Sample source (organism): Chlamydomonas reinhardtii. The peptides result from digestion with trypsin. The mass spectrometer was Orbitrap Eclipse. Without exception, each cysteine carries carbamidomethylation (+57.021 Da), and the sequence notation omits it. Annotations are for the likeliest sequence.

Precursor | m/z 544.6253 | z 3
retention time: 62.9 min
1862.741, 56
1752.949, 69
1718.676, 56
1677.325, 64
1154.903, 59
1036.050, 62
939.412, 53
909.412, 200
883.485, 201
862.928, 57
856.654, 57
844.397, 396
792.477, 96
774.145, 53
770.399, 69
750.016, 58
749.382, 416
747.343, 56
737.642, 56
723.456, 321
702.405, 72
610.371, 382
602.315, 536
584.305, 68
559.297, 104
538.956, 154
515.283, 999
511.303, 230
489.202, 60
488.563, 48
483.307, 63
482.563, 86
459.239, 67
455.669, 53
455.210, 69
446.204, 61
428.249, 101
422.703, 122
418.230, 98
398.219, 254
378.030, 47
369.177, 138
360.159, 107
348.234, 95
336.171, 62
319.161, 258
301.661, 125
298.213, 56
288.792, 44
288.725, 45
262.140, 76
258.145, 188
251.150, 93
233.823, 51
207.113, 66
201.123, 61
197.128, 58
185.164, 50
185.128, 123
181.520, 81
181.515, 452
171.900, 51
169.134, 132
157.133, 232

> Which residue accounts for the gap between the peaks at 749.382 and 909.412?
Gap 160.030: cysteine (C) with carbamidomethylation, residue mass 160.031.

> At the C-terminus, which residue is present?
Lysine, symbol K.

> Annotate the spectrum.
262.140 y2+ +DK; 319.161 y3+ +G; 418.230 y4+ +V; 515.283 y5+ +P; 258.145 y5++; 602.315 y6+ +S; 301.661 y6++; 749.382 y7+ +F; 909.412 y8+ +C; 455.210 y8++; 398.219 b3+ +FLH; 511.303 b4+ +I; 610.371 b5+ +V; 723.456 b6+ +L; 883.485 b7+ +C; 559.297 b9++ +FS; 584.305 y6-H2O+; 446.204 y8-H2O++; 483.307 a4+; 169.134 internal PV-CO; 197.128 internal PV; 251.150 internal LH; 369.177 internal PVGD

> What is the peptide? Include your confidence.
FLHIVLCFSPVGDK (firm, 99%)

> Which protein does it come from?
Dynein beta chain, flagellar outer arm (ODA4, Q39565), residues 3002 to 3015 (not unique: other genes encoding it, 1).

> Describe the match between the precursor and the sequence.
Taking 544.6253 as the calculated m/z, the error equals 0.0 ppm.